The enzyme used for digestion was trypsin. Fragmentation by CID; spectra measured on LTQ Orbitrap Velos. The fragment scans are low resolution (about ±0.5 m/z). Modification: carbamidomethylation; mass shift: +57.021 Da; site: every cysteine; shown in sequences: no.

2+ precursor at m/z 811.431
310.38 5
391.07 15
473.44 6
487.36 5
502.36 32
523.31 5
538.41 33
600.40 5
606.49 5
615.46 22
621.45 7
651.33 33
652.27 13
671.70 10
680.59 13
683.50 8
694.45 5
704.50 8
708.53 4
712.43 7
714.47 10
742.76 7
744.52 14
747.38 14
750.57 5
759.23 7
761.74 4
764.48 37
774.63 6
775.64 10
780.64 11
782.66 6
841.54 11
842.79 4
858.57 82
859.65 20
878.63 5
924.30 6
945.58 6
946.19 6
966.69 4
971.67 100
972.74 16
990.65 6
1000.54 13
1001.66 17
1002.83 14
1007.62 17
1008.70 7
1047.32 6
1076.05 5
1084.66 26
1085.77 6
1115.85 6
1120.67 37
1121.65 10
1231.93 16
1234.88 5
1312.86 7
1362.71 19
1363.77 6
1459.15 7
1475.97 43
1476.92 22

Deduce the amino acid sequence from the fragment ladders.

Precursor m/z 811.431, charge 2+, neutral mass 1620.847 Da.

y ions read from the C-terminal end; the starting point is water plus a proton (19.018):
y(n) 502.36: +483.34 = unidentified residues
y(n) 615.46: +113.10 = L/I
y(n) 744.52: +129.06 = E
y(n) 858.57: +114.05 = N
y(n) 971.67: +113.10 = L/I
y(n) 1084.66: +112.99 = L/I
y(n) 1231.93: +147.27 = F
Mass difference, last y ion to MH+: 389.92 = unidentified residues

The b-ion series, read from the N-terminus, with a start of 1.007 (one proton):
b(n) 391.07: +390.06 = unidentified residues
b(n) 538.41: +147.34 = F
b(n) 651.33: +112.92 = L/I
b(n) 764.48: +113.15 = L/I
b(n) 878.63: +114.15 = N
b(n) 1007.62: +128.99 = E
b(n) 1120.67: +113.05 = L/I
b(n) 1362.71: +242.04 = a gap consistent with E + L/I, or K/Q + N
b(n) 1475.97: +113.26 = L/I
Gap between the last b ion and the whole peptide (MH+, less water): 127.87 = K/Q

What the steps support is [gap 390.06]FLLNEL[gap 242.04]L(K/Q); they leave the rest open. L stands for leucine or isoleucine, which have the same mass.

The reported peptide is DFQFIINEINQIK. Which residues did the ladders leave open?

DFQ weighs 390.154, for the gap of 390.06.
NQ weighs 242.102, for the gap of 242.04.
Peptide mass: 1620.851 Da (calculated).

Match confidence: very high, 99%
Explained peaks: 502.36 -> y4 | 615.46 -> y5 | 744.52 -> y6 | 858.57 -> y7 | 971.67 -> y8 | 1084.66 -> y9 | 1231.93 -> y10 | 680.59 -> y11 2+ | 391.07 -> b3 | 538.41 -> b4 | 651.33 -> b5 | 764.48 -> b6 | 878.63 -> b7 | 1007.62 -> b8 | 1120.67 -> b9 | 1362.71 -> b11 | 1475.97 -> b12 | 841.54 -> y7-NH3 | 671.70 -> y11-H2O 2+ | 747.38 -> b6-NH3 | 990.65 -> b8-NH3 | 652.27 -> b5 M+1 | 859.65 -> y7 M+1 | 972.74 -> y8 M+1 | 1008.70 -> b8 M+1 | 1085.77 -> y9 M+1 | 1121.65 -> b9 M+1 | 1363.77 -> b11 M+1 | 1476.92 -> b12 M+1